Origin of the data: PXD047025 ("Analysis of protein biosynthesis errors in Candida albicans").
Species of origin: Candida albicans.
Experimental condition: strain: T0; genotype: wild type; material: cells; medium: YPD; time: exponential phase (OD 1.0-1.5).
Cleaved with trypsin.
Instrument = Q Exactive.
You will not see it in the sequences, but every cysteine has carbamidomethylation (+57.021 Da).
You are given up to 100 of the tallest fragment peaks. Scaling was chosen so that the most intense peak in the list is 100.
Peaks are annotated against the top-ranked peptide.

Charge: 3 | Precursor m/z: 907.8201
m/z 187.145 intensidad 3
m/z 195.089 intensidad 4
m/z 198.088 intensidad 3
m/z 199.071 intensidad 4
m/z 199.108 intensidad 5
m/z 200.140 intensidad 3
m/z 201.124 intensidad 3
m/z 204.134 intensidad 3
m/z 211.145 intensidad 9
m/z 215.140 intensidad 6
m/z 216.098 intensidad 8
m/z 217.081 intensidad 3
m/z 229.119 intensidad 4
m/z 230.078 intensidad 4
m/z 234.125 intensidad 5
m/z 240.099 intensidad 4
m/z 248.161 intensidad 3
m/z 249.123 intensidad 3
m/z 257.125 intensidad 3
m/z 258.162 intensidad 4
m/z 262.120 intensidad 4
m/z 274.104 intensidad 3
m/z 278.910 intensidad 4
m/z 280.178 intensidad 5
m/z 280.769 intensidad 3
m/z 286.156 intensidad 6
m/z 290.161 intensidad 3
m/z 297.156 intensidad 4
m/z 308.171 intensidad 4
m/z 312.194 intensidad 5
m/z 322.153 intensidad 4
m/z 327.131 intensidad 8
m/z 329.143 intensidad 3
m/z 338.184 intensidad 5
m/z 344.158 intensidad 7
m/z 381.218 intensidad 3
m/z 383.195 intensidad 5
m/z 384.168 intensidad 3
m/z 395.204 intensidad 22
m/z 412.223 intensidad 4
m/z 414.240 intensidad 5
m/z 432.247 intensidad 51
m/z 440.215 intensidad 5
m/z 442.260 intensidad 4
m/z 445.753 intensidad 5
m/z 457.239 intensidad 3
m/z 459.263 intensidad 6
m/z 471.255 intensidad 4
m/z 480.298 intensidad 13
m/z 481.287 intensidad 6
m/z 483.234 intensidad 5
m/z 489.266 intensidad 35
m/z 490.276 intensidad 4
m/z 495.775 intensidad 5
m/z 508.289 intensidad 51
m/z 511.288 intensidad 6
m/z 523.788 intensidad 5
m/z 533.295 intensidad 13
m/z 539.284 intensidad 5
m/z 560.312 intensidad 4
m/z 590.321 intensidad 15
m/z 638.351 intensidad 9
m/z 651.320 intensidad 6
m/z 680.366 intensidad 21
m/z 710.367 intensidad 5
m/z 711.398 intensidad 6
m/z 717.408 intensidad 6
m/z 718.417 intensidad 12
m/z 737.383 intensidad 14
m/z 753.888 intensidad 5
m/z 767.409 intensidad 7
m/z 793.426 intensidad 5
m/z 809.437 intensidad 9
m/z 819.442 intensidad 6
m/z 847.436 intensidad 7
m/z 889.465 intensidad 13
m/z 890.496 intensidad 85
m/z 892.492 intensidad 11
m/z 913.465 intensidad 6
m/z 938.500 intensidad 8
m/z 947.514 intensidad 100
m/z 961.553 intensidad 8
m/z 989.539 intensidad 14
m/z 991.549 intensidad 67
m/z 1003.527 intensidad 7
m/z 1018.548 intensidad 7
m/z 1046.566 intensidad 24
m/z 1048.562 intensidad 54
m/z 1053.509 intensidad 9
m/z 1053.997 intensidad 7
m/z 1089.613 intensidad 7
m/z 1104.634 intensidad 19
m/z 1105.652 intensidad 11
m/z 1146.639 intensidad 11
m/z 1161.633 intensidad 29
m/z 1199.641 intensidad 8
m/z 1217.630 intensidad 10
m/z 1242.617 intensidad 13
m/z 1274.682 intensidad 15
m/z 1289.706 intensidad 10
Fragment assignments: no ion series assigned
Putative peptide: unassigned
Precursor neutral mass: 2720.438 Da